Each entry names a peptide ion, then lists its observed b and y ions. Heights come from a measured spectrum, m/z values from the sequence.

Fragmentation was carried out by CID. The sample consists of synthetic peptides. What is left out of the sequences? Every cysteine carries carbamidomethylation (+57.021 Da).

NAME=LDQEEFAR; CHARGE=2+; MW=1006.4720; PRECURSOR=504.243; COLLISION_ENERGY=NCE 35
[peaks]
175.119  12 [y_1]
229.118  30 [b_2]
246.156  27 [y_2]
261.637  1 [y_4²⁺]
326.158  1 [y_5²⁺]
357.177  19 [b_3]
390.188  100 [y_6²⁺]
393.224  47 [y_3]
447.701  10 [y_7²⁺]
486.219  40 [b_4]
522.267  53 [y_4]
615.262  14 [b_5]
651.310  71 [y_5]
762.330  20 [b_6]
779.368  76 [y_6]
833.368  9 [b_7]
894.395  28 [y_7]

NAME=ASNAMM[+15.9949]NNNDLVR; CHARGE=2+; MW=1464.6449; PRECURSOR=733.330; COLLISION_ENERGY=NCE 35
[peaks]
273.119  7 [b_3]
274.187  19 [y_2]
344.156  18 [b_4]
387.271  26 [y_3]
475.197  17 [b_5]
496.235  6 [y_8²⁺]
502.298  25 [y_4]
561.755  19 [y_9²⁺]
597.274  25 [y_10²⁺]
616.341  31 [y_5]
622.232  18 [b_6]
654.295  54 [y_11²⁺]
697.811  12 [y_12²⁺]
730.384  1 [y_6]
736.275  1 [b_7]
844.427  86 [y_7]
850.318  6 [b_8]
964.361  8 [b_9]
991.463  100 [y_8]
1079.388  12 [b_10]
1122.503  67 [y_9]
1192.472  10 [b_11]
1193.540  27 [y_10]
1291.541  25 [b_12]
1307.583  1 [y_11]

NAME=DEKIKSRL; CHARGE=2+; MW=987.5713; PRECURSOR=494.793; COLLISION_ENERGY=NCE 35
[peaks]
245.077  5 [b_2]
252.169  1 [y_4²⁺]
288.203  2 [y_2]
307.679  1 [b_5²⁺]
351.195  1 [b_6²⁺]
372.758  35 [y_6²⁺]
373.172  12 [b_3]
375.235  12 [y_3]
437.279  73 [y_7²⁺]
486.256  100 [b_4]
503.330  30 [y_4]
614.351  2 [b_5]
616.414  34 [y_5]
701.383  1 [b_6]
744.509  7 [y_6]
857.484  5 [b_7]
873.552  1 [y_7]

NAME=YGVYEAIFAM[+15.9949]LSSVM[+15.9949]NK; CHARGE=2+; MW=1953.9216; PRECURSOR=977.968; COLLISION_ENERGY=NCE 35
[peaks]
320.160  1 [b_3]
408.191  34 [y_3]
483.224  2 [b_4]
507.260  13 [y_4]
580.278  1 [y_10²⁺]
594.292  65 [y_5]
612.266  6 [b_5]
672.339  1 [y_12²⁺]
681.324  42 [y_6]
683.304  17 [b_6]
794.408  26 [y_7]
796.388  32 [b_7]
818.391  10 [y_14²⁺]
896.436  1 [y_16²⁺]
941.443  41 [y_8]
943.456  28 [b_8]
1012.480  58 [y_9]
1014.493  21 [b_9]
1159.549  100 [y_10]
1161.529  25 [b_10]
1272.633  31 [y_11]
1274.613  37 [b_11]
1343.670  37 [y_12]
1361.645  44 [b_12]
1448.677  4 [b_13]
1472.712  11 [y_13]
1547.745  11 [b_14]
1635.776  2 [y_14]
1694.780  9 [b_15]
1791.866  1 [y_16]
1808.823  2 [b_16]

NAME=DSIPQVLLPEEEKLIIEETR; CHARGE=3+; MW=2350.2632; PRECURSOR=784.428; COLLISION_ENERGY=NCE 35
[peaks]
276.167  1 [y_2]
316.150  1 [b_3]
405.209  1 [y_3]
413.203  1 [b_4]
437.256  1 [y_7²⁺]
501.303  1 [y_8²⁺]
534.252  1 [y_4]
541.262  1 [b_5]
565.824  1 [y_9²⁺]
630.346  1 [y_10²⁺]
640.330  2 [b_6]
647.336  2 [y_5]
743.393  10 [y_12²⁺]
753.414  3 [b_7]
760.420  1 [y_6]
796.432  1 [b_14²⁺]
799.935  11 [y_13²⁺]
856.477  14 [y_14²⁺]
866.498  2 [b_8]
873.504  1 [y_7]
906.012  5 [y_15²⁺]
909.517  1 [b_16²⁺]
963.551  1 [b_9]
970.041  2 [y_16²⁺]
974.038  1 [b_17²⁺]
1001.599  1 [y_8]
1018.567  100 [y_17²⁺]
1038.559  1 [b_18²⁺]
1075.109  1 [y_18²⁺]
1092.594  1 [b_10]
1221.636  1 [b_11]
1259.684  1 [y_10]
1485.780  1 [y_12]

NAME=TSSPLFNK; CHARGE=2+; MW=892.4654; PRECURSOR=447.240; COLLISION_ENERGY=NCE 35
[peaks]
147.113  2 [y_1]
189.087  14 [b_2]
261.156  3 [y_2]
261.158  3 [y_4²⁺]
276.119  9 [b_3]
309.684  6 [y_5²⁺]
353.200  13 [y_6²⁺]
373.172  1 [b_4]
396.716  3 [y_7²⁺]
408.224  16 [y_3]
486.256  3 [b_5]
521.308  3 [y_4]
618.361  100 [y_5]
633.324  2 [b_6]
705.393  52 [y_6]
747.367  4 [b_7]
792.425  3 [y_7]

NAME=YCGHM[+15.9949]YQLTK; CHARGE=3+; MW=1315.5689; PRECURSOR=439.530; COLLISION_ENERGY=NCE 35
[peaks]
147.113  7 [y_1]
181.126  19 [y_3²⁺]
245.155  3 [y_4²⁺]
248.160  5 [y_2]
259.594  4 [b_4²⁺]
324.101  23 [b_2]
333.112  8 [b_5²⁺]
361.245  9 [y_3]
381.123  4 [b_3]
400.205  20 [y_6²⁺]
414.644  2 [b_6²⁺]
468.734  8 [y_7²⁺]
478.673  6 [b_7²⁺]
489.303  7 [y_4]
497.245  100 [y_8²⁺]
518.182  12 [b_4]
535.215  5 [b_8²⁺]
577.260  79 [y_9²⁺]
585.739  8 [b_9²⁺]
652.366  13 [y_5]
665.217  3 [b_5]
799.402  7 [y_6]
828.280  1 [b_6]
936.461  1 [y_7]
956.339  1 [b_7]
993.482  1 [y_8]
1069.423  1 [b_8]
1153.513  1 [y_9]

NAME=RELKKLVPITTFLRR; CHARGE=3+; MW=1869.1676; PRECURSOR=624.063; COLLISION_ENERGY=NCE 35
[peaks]
175.119  1 [y_1]
200.121  1 [b_3²⁺]
264.169  1 [b_4²⁺]
286.151  3 [b_2]
296.190  1 [y_4²⁺]
328.216  5 [b_5²⁺]
331.220  1 [y_2]
346.714  2 [y_5²⁺]
384.758  6 [b_6²⁺]
397.238  4 [y_6²⁺]
399.235  4 [b_3]
434.292  37 [b_7²⁺]
444.304  4 [y_3]
453.780  1 [y_7²⁺]
482.819  8 [b_8²⁺]
502.306  53 [y_8²⁺]
527.330  10 [b_4]
539.361  21 [b_9²⁺]
551.840  9 [y_9²⁺]
591.373  12 [y_4]
608.382  12 [y_10²⁺]
640.408  3 [b_11²⁺]
655.425  8 [b_5]
672.430  12 [y_11²⁺]
692.420  10 [y_5]
713.943  5 [b_12²⁺]
736.477  7 [y_12²⁺]
768.509  12 [b_6]
770.485  7 [b_13²⁺]
793.468  43 [y_6]
848.535  100 [b_14²⁺]
857.541  48 [y_14²⁺]
867.577  52 [b_7]
906.552  25 [y_7]
964.630  1 [b_8]
1003.605  19 [y_8]
1077.714  2 [b_9]
1102.673  1 [y_9]
1215.757  1 [y_10]
1343.852  1 [y_11]
1426.878  1 [b_12]
1539.962  2 [b_13]